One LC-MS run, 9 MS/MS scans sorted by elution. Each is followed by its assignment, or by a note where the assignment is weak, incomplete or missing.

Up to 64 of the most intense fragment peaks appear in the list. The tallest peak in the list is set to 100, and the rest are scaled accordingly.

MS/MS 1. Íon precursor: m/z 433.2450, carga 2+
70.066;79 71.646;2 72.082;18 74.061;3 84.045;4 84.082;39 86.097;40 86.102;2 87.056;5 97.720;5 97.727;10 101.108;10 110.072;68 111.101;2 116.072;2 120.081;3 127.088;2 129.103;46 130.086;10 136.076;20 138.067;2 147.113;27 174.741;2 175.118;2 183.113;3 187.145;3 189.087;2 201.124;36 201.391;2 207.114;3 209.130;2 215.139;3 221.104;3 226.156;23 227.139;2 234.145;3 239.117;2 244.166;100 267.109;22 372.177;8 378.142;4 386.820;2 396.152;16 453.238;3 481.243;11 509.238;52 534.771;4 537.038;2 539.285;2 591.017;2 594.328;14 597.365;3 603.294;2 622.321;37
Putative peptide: HEELIPK
Estimated confidence: high, 95%
Precursor mass error: +5.7 ppm
Matched intensity: 79%
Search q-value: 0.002
Stretches of unproven order: H1-E2
Marked peaks: immonium P 70.066; immonium E-H2O 84.045; immonium K-NH3 84.082; immonium L/I 86.097; immonium K 101.108; immonium H 110.072; y1-H2O 129.103; y1-NH3 130.086; y1 147.113; y2-H2O 226.156; y2-NH3 227.139; a2 239.117; y2 244.166; b2 267.109; internal EEL 372.177; b3-H2O 378.142; b3 396.152; a4 481.243; b4 509.238; a5 594.328; b5 622.321

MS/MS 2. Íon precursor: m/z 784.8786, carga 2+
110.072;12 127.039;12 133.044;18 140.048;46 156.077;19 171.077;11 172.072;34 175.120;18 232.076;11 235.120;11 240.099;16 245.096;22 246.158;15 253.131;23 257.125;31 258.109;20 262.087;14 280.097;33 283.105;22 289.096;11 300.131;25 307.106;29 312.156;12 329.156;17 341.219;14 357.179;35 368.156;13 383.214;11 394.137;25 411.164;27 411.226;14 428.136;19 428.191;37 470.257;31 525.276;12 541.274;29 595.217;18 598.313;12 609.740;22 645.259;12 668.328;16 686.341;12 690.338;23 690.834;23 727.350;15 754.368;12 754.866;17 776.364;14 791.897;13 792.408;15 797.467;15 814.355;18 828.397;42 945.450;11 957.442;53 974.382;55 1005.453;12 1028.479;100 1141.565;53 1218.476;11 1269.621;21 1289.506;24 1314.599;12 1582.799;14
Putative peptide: no confident match

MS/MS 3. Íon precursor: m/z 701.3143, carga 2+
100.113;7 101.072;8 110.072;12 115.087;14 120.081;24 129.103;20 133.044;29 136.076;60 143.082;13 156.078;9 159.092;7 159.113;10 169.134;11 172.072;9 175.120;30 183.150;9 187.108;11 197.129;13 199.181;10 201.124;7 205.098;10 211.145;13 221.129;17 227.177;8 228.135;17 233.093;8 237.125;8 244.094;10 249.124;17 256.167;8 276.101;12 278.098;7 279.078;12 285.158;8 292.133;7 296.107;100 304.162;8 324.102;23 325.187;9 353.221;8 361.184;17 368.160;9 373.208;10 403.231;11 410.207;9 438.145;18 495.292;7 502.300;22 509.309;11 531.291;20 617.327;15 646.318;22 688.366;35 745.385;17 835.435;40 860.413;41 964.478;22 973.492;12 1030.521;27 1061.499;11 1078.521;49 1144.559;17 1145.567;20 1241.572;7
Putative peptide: C[Carbamidomethyl]YNEFADVVER
Estimated confidence: very high, 99%
Precursor mass error: +7.8 ppm
Matched intensity: 46%
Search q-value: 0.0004
Stretches of unproven order: C1-Y2
Marked peaks: immonium F 120.081; a1 133.044; immonium Y 136.076; y1 175.120; internal NE 244.094; a2 296.107; y2 304.162; b2 324.102; y3 403.231; b3 438.145; y4 502.300; y5 617.327; y6 688.366; y7 835.435; y8 964.478; y9-NH3 1061.499; y9 1078.521

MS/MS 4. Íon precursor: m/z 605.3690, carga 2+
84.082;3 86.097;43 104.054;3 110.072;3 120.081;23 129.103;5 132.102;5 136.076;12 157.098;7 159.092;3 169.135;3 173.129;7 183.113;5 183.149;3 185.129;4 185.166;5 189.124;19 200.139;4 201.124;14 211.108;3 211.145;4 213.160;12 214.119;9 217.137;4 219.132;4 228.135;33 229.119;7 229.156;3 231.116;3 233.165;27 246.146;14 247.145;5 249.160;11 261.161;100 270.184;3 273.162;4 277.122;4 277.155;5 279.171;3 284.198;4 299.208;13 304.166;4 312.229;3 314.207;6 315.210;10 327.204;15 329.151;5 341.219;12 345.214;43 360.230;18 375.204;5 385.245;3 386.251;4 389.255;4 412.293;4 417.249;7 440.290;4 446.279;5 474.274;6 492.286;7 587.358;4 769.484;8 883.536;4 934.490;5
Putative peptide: LNVNPIEAIVK
Estimated confidence: very low, 25%
Competing matches: none of these (moderate, 75%)
Marked peaks: immonium K-NH3 84.082; immonium L/I 86.097; y1-H2O 129.103; a2 200.139; b2-NH3 211.108; b2 228.135; y2-NH3 229.156; internal AIV 284.198; a3 299.208; b3 327.204; y7^2+ 385.245; y4-H2O 412.293; y7 769.484; y8 883.536

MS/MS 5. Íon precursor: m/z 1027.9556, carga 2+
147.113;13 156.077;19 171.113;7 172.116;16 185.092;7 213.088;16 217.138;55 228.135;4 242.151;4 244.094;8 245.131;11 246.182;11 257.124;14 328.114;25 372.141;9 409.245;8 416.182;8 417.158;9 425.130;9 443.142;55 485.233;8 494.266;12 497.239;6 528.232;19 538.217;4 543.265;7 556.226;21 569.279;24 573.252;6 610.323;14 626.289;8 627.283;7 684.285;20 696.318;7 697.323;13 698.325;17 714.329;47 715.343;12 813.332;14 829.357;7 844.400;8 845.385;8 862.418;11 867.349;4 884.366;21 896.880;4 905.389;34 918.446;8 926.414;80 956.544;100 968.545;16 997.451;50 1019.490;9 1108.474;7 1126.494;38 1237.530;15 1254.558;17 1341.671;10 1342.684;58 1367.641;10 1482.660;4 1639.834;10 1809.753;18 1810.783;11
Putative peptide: MIPDDDLQEAPMEC[Carbamidomethyl]YVK with an M+1 precursor
Estimated confidence: very high, 99%
Matched intensity: 48%
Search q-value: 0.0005
Stretches of unproven order: M1-I2, P3-D5
Marked peaks: y1 147.113; a2 217.138; b2 245.131; y2 246.182; internal PDD 328.114; y3 409.245; internal PDDD 443.142; internal PDDDL 556.226; y4 569.279; internal PDDDLQ 684.285; y5 698.325; y6 829.357; y15-NH3^2+ 896.880; y15^2+ 905.389; y7 926.414; y8 997.451; y9-H2O 1108.474; y9 1126.494; y10-NH3 1237.530; y10 1254.558; y11 1367.641; y12 1482.660; y15 1809.753

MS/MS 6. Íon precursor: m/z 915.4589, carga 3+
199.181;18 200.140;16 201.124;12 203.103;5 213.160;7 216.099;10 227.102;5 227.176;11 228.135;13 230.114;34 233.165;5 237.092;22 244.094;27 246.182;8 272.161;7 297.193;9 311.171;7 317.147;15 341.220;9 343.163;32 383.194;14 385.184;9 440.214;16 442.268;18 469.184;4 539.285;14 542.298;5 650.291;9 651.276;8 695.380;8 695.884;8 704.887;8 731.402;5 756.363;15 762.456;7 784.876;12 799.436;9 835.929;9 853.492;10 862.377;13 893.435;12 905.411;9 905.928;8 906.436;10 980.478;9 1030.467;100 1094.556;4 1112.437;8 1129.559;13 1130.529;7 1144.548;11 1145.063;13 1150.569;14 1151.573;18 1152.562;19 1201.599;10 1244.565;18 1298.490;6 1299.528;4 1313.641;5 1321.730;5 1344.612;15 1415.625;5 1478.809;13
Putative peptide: NEVLSQLSSLAEKPVDQPC[Carbamidomethyl]MEGGVR with an M+1 precursor
Estimated confidence: moderate, 80%
Competing matches: NEVLSQ[Deamidated]LSSLAEKPVDQPC[Carbamidomethyl]MEGGVR (very low, 5%)
Marked peaks for the first candidate: a2 216.099; b2 244.094; b3 343.163; y16^2+ 893.435; y8 905.411; y18^2+ 980.478; y21^2+ 1144.548; y12 1344.612; b14-H2O 1478.809

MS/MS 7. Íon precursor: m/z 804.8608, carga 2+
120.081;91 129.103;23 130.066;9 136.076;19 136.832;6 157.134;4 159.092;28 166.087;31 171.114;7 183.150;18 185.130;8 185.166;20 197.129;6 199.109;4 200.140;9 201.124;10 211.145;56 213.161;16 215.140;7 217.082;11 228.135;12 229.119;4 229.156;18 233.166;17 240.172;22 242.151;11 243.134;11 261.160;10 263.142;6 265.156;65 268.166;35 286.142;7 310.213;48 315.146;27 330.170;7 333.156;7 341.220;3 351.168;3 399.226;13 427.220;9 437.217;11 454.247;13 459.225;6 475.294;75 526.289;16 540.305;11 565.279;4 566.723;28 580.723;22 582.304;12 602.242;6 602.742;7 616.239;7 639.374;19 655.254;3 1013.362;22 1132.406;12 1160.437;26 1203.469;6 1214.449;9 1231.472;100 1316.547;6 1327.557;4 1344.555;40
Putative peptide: GVMDDHEDNFAIVF
Estimated confidence: high, 85%
Competing matches: none of these (very low, 15%)
Precursor mass error: +9.0 ppm
Matched intensity: 38%
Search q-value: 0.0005
Stretches of unproven order: G1-H6, E7-N9
Marked peaks: immonium F 120.081; a2 129.103; y1 166.087; y2 265.156; internal NFA 333.156; b10^2+ 580.723; b11^2+ 616.239; b6 655.254; b9 1013.362; b10 1160.437; b11-NH3 1214.449; b11 1231.472; b12 1344.555

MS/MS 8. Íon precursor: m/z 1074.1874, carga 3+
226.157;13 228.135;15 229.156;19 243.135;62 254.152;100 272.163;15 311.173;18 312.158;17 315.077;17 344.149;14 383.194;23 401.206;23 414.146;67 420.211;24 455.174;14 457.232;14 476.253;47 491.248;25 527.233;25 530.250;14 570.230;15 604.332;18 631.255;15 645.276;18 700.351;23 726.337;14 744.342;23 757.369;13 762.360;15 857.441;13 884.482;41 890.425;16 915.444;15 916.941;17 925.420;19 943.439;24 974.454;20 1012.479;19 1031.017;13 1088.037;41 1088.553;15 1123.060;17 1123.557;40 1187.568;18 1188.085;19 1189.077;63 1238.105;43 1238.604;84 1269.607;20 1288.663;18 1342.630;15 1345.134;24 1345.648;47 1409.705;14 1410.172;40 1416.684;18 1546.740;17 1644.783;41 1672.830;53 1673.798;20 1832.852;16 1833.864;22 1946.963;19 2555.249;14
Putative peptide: GTIEEDVTEADIISTVEFNHDGELLATGDK with an M+2 precursor
Estimated confidence: very high, 99%
Matched intensity: 42%
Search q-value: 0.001
Stretches of unproven order: G1-I3, A10-I13, S14-T15, N19-L24, T27-K30
Marked peaks: b3-H2O 254.152; b3 272.163; internal EDV 344.149; b4-H2O 383.194; b4 401.206; y4 420.211; y5 491.248; b5 530.250; y6 604.332; b6 645.276; b7-H2O 726.337; b7 744.342; y17^2+ 916.941; y21^2+ 1123.060; y21^2+ iso1 1123.557; y22^2+ 1187.568; y23^2+ 1238.105; y23^2+ iso1 1238.604; y12 1269.607; y25^2+ 1345.134; y13 1416.684; y15 1644.783; b16 1673.798; y17 1832.852; y17 iso1 1833.864

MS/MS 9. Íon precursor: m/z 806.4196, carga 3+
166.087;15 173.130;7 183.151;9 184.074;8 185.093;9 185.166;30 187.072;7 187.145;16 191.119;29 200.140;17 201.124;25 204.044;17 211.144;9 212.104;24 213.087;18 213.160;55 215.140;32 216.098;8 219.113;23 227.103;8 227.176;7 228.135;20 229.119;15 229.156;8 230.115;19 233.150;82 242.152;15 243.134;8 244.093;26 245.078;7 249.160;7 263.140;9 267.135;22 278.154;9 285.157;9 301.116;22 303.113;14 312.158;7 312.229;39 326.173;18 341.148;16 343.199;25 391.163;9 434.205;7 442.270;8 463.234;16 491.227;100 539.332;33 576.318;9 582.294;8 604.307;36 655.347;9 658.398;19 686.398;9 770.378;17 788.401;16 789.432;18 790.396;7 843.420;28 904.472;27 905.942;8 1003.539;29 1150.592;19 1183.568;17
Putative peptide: IKSGDVENPENLQDLTGFVQTL
Estimated confidence: low, 60%
Competing matches: none of these (low, 40%)
Marked peaks: y2-H2O 215.140; y2 233.150; y3-H2O 343.199; y4-H2O 442.270; b14^2+ 770.378; b8 843.420; b17^2+ 905.942; b11 1183.568

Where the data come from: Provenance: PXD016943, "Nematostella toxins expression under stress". The biological material was derived from Nematostella vectensis. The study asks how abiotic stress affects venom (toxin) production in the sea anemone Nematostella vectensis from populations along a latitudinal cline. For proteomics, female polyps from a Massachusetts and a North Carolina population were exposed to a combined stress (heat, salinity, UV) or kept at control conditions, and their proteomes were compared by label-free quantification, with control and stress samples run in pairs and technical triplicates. Conditions of this sample: material: whole polyps (3 females pooled); strain: North Carolina population; treatment: control (20 °C, normal conditions). Digested with trypsin. Measured on Q Exactive (HCD).